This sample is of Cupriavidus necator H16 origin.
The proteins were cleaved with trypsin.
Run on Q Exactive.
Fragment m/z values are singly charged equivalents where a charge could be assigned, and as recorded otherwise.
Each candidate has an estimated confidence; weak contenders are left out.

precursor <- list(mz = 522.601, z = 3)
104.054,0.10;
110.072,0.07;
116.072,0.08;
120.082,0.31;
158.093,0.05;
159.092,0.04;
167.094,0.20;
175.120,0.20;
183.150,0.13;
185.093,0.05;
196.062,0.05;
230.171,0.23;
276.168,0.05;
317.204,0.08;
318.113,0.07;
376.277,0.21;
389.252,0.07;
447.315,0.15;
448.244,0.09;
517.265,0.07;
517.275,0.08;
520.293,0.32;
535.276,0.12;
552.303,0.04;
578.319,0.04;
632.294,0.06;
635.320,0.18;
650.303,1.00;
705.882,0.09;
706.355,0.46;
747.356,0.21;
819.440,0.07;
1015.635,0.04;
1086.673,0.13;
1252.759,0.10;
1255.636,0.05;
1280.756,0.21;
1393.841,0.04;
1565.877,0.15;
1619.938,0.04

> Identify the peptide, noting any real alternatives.
(tmt)-SMSDPIADMLTR (near certain, 99%)

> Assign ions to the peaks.
m/z 104.054: imm(M)
m/z 158.093: y1-17
m/z 175.120: y1
m/z 230.171: tag ion
m/z 276.168: y2
m/z 317.204: b1
m/z 318.113: internal ADM
m/z 389.252: y3
m/z 448.244: b2
m/z 517.265: b3-18
m/z 520.293: y4
m/z 535.276: b3
m/z 632.294: b4-18
m/z 635.320: y5
m/z 650.303: b4
m/z 706.355: y6
m/z 747.356: b5
m/z 819.440: y7

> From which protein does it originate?
Small ribosomal subunit protein uS8 (rpsH, Q0K633), residues 2 to 13.

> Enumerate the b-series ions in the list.
b1, b2, b3, b4 and b5.